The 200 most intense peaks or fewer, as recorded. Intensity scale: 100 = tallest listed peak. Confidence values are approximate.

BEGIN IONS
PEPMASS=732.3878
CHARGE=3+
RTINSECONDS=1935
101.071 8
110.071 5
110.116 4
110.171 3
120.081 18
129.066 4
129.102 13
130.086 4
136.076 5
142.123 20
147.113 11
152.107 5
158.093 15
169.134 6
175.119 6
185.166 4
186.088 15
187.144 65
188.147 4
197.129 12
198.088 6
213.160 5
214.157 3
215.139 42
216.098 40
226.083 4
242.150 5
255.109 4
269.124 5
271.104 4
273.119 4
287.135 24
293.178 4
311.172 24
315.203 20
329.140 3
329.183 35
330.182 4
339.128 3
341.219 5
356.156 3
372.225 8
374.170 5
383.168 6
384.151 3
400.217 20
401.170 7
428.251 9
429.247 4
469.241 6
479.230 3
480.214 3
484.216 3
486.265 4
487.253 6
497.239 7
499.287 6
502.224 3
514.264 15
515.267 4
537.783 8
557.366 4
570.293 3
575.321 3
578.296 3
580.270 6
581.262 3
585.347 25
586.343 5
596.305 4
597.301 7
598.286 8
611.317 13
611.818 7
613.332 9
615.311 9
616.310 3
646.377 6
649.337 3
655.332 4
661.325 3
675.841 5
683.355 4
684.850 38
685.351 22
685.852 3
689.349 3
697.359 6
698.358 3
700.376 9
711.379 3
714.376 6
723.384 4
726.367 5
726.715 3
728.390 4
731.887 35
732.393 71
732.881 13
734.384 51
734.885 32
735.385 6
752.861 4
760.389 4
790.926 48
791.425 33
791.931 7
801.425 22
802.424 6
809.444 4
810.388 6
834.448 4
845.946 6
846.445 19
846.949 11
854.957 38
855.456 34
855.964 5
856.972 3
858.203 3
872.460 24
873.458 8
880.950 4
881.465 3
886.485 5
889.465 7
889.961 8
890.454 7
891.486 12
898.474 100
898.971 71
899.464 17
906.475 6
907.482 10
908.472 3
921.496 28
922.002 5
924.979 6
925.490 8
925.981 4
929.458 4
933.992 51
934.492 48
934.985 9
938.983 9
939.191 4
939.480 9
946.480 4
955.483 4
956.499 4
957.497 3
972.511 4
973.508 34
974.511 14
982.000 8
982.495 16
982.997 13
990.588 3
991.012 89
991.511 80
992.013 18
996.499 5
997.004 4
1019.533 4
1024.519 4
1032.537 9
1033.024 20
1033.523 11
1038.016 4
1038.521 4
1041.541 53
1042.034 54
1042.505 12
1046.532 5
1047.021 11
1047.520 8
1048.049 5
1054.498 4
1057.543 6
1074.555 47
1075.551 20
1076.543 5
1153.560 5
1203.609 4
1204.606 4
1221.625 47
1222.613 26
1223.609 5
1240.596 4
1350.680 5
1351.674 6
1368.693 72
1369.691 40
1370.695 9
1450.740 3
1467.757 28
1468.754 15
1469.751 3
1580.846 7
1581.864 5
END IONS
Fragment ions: y1 (147.113), y3 (315.203), y4 (429.247), y5 (585.347), y5 2+ (293.178), y6 (700.376), y7 (801.425), y8 (872.460), y9 (973.508), y10 (1074.555), y10 2+ (537.783), y11 (1221.625), y11 2+ (611.317), y12 (1368.693), y12 2+ (684.850), y13 (1467.757), y13 2+ (734.384), y14 (1580.846), y14 2+ (790.926), y15 2+ (854.957), y16 2+ (898.474), y17 2+ (933.992), y18 2+ (991.012), y19 2+ (1041.541), b2 (215.139), b3 (329.183), b4 (400.217), b5 (487.253), b6 (615.311), b7 (728.390), y1-H2O (129.102), y1-NH3 (130.086), y6-NH3 (683.355), y11-H2O (1203.609), y11-NH3 (1204.606), y12-H2O (1350.680), y12-NH3 (1351.674), y12-H2O 2+ (675.841), y13-NH3 (1450.740), y15-H2O 2+ (845.946), y15-NH3 2+ (846.445), y16-H2O 2+ (889.465), y17-H2O 2+ (924.979), y18-H2O 2+ (982.000), y18-NH3 2+ (982.495), y19-H2O 2+ (1032.537), y19-NH3 2+ (1033.024), b2-H2O (197.129), b3-H2O (311.172), b5-H2O (469.241), b6-H2O (597.301), b6-NH3 (598.286), a2 (187.144), a4 (372.225), precursor-NH3 3+ (726.715), precursor 3+ (732.393), int NA-CO (158.093), int LV-CO (185.166), int NA (186.088), int TN-H2O (198.088), int LV (213.160), int QL-CO (214.157), int TN (216.098), int QL (242.150), int NAS-H2O (255.109), int TNA-H2O (269.124), int NAS (273.119), int TNA (287.135), int QLV (341.219), int TNAS (374.170), int SQLV (428.251), int FFTT (497.239), Imm-Q (101.071), Imm-F (120.081), a2 M+1 (188.147), y11 2+ M+1 (611.818), b6 M+1 (616.310), y12 2+ M+1 (685.351), y12 2+ M+2 (685.852), y13 2+ M+1 (734.885), y13 2+ M+2 (735.385), y14 2+ M+1 (791.425), y14 2+ M+2 (791.931), y7 M+1 (802.424), y15-NH3 2+ M+1 (846.949), y15 2+ M+1 (855.456), y15 2+ M+2 (855.964), y8 M+1 (873.458), y16-H2O 2+ M+1 (889.961), y16 2+ M+1 (898.971), y17 2+ M+1 (934.492), y9 M+1 (974.511), y18-NH3 2+ M+1 (982.997), y18 2+ M+1 (991.511), y18 2+ M+2 (992.013), y19-NH3 2+ M+1 (1033.523), y19 2+ M+1 (1042.034), y10 M+1 (1075.551), y12 M+1 (1369.691), y12 M+2 (1370.695), y13 M+1 (1468.754), y13 M+2 (1469.751)
Best hit: ITNASQLVFFTTATDRNPAK 99%
Mods: none
Theoretical neutral mass: 2194.1382 Da
Share of listed intensity explained: 78%
Cleavages seen: 18 of 19
Neutral mass: 2194.142 Da

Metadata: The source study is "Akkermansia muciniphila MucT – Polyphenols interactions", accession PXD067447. Source organism: Akkermansia muciniphila ATCC BAA-835. Conditions of this sample: strain: MucT (ATCC BAA-835); material: cells; medium: basal medium; treatment: vehicle control; time: 12 h. Digested with trypsin. Spectra were recorded on Orbitrap Exploris 480 using HCD fragmentation.